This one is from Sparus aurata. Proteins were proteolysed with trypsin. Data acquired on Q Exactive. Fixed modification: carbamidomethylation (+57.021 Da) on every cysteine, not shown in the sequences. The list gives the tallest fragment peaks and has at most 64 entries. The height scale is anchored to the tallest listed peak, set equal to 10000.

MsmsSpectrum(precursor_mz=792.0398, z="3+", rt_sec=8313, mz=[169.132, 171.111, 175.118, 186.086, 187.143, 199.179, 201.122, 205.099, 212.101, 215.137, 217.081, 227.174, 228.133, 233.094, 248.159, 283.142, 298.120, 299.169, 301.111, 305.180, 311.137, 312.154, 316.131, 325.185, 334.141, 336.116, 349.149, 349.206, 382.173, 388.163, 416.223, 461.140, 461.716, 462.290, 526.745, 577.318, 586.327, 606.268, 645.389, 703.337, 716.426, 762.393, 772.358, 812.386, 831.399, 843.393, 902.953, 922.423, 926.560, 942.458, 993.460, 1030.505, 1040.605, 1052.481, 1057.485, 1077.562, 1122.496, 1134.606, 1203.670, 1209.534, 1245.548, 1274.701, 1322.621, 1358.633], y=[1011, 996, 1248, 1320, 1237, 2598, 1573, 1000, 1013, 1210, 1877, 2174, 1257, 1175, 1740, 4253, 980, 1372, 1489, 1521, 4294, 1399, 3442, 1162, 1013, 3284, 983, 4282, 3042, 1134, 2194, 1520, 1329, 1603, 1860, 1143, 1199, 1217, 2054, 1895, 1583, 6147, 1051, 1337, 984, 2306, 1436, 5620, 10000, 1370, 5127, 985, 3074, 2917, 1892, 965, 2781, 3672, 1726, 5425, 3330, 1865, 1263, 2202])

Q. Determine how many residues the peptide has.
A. Number of residues: 21.

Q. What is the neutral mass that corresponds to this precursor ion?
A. With 1.00728 as the proton mass, (m/z − 1.00728) × 3 = 2373.098 Da.

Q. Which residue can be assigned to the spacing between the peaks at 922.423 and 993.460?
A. The gap equals 71.037 and corresponds to alanine (A), which has a residue mass of 71.037.

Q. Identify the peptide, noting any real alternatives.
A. MTTLFCINALSEACGQDITTK
Confidence: almost certain

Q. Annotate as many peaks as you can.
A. 205.099 (a2); 233.094 (b2); 248.159 (y2); 299.169 (int. INA); 301.111 (int. GQD); 316.131 (b3-H2O); 334.141 (b3); 349.206 (y3); 388.163 (int. CIN); 461.140 (int. CGQD); 461.716 (y8 2+); 462.290 (y4); 577.318 (y5); 762.393 (y7); 922.423 (y8); 993.460 (y9); 1052.481 (b9); 1122.496 (y10); 1209.534 (y11); 1322.621 (y12)